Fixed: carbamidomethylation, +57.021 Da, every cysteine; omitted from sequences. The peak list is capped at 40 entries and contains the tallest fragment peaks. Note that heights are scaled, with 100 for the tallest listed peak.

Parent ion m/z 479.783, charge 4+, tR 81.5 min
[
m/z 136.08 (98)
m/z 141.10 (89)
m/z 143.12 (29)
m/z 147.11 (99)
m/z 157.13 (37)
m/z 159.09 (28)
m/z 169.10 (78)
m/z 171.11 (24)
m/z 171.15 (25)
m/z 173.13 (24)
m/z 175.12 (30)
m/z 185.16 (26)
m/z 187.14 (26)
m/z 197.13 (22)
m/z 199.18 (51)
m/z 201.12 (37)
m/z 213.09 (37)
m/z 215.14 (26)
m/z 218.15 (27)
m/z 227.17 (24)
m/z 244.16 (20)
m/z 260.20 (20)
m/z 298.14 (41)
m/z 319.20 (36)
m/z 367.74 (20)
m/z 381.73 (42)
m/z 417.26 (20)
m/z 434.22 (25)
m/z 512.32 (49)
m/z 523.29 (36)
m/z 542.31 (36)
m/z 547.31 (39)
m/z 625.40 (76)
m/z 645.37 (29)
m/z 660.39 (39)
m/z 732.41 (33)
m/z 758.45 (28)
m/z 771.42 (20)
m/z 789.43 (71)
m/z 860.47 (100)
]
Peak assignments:
147.11	y1
645.37	y5
758.45	y6
542.31	y9^2+
512.32	b4
625.40	b5
381.73	b6^2+
417.26	b7^2+
523.29	b9^2+
Best match: RLLELHAPDIIVRNEK (99%)
PTMs: none | Elemental formula: C85H146N26O24 | Matched intensity: 26% | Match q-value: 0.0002

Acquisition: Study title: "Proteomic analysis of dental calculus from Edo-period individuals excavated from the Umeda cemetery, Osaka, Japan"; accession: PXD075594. The peptides result from digestion with trypsin. These are HCD spectra acquired on Q Exactive Plus.